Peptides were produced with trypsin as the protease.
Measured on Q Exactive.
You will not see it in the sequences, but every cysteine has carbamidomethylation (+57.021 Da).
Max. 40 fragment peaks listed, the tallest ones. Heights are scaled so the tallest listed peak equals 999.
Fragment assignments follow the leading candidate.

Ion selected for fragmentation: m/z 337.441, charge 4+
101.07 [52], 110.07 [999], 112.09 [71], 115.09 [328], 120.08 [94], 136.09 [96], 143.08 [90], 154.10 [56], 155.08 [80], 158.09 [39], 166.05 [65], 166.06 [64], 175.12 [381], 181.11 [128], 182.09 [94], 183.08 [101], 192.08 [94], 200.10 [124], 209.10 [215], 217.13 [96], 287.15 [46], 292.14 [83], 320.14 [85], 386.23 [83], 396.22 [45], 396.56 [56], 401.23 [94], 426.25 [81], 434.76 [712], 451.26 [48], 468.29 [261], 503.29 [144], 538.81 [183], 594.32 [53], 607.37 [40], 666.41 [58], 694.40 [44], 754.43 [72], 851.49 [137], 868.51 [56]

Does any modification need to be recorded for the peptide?
None to report.

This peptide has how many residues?
Its length is 12 residues.

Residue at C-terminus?
R, that is, arginine.

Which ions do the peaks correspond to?
110.07 is immonium H | 434.76 is y7(2+) | 175.12 is y1 | 115.09 is a2 | 468.29 is y4 | 209.10 is int. AH | 538.81 is y9(2+) | 503.29 is y8(2+) | 851.49 is y7-NH3 | 181.11 is int. AH-CO | 200.10 is int. AQ | 401.23 is int. PFR | 120.08 is immonium F | 143.08 is b2 | 386.23 is y6(2+) | 426.25 is y7-NH3(2+) | 754.43 is y6-NH3 | 112.09 is immonium R-NH3 | 868.51 is y7 | 594.32 is y10-NH3(2+) | 101.07 is immonium Q | 451.26 is y4-NH3 | 694.40 is int. PFRPPV | 607.37 is y5-NH3 | 158.09 is y1-NH3

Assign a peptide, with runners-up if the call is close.
AAQAHPFRPPVR
Est. probability: 99%

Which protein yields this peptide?
Inter alpha-trypsin inhibitor, heavy chain 4 (Itih4, A6X935), residues 621 to 632.

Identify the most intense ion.
The peak at m/z 110.07 is the ion immonium H, which here means the immonium ion of histidine.

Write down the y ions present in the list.
y1, y4, y6, y7, y8 and y9.

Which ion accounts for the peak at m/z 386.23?
The peak at m/z 386.23 is the ion y6(2+), which here means the last 6 residues (FRPPVR), charge 2+.